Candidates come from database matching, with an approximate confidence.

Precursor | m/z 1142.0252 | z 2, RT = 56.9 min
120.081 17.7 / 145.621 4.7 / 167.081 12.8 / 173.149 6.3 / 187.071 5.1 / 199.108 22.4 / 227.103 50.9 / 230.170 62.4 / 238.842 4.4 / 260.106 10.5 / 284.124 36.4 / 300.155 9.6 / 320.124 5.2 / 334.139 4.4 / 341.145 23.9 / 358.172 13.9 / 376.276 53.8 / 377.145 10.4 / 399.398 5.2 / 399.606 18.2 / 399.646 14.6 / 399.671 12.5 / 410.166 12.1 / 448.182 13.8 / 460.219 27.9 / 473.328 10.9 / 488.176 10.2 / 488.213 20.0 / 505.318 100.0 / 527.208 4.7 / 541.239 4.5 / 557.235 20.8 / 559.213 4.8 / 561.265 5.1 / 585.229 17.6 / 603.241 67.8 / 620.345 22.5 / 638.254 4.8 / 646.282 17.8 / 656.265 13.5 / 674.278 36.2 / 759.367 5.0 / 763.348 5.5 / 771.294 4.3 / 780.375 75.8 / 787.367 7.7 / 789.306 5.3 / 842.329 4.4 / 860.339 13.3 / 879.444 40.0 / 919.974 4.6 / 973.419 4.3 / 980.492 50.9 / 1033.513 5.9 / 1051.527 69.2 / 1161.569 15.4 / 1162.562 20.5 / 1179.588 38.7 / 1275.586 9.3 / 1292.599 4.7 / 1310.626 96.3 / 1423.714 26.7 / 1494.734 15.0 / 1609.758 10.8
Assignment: DAPEGGFDAIMQATVC(cam)DEK(tmt) (confident)
PTMs: carbamidomethylation on C16 and a TMT 6/10/11-plex tag on K19
Theoretical neutral mass: 2282.0398 Da
Bonds covered: 15 of 18
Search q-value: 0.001
From protein: Integrin beta-3 (Itgb3, Q8R2H2)
Order not shown by the fragments: D1-A2, E4-G6
Peak labels:
505.318: y2
1310.626: y9
780.375: y4
1051.527: y7
603.241: internal-PEGGFD
230.170: tag ion
376.276: y1
227.103: internal-PE
980.492: y6
879.444: y5
1179.588: y8
284.124: b3
674.278: b7
1423.714: y10
341.145: internal-PEGG
620.345: y3
199.108: internal-PE-CO
1162.562: y8-NH3
488.213: internal-PEGGF
646.282: a7
120.081: imm F
1161.569: y8-H2O
656.265: b7-H2O
860.339: b9
260.106: internal-MQ
377.145: internal-GGFD
300.155: internal-DAI
1033.513: y7-H2O
763.348: y4-NH3
789.306: b8
320.124: internal-GFD
187.071: b2
527.208: b6
334.139: internal-FDA
842.329: b9-H2O
973.419: b10
771.294: b8-H2O

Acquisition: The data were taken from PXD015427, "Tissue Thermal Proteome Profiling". Sampled organism(s): Rattus norvegicus. Thermal proteome profiling is applied to tissues from animals dosed with the histone deacetylase inhibitor panobinostat, and to whole blood, to map proteome-wide thermal stability and organ-specific target and off-target engagement. Samples heated across a temperature range are multiplexed with TMT10 labels, so each run holds several temperature points. Proteins were proteolysed with trypsin. MS2 spectra: HCD, acquired on Q Exactive.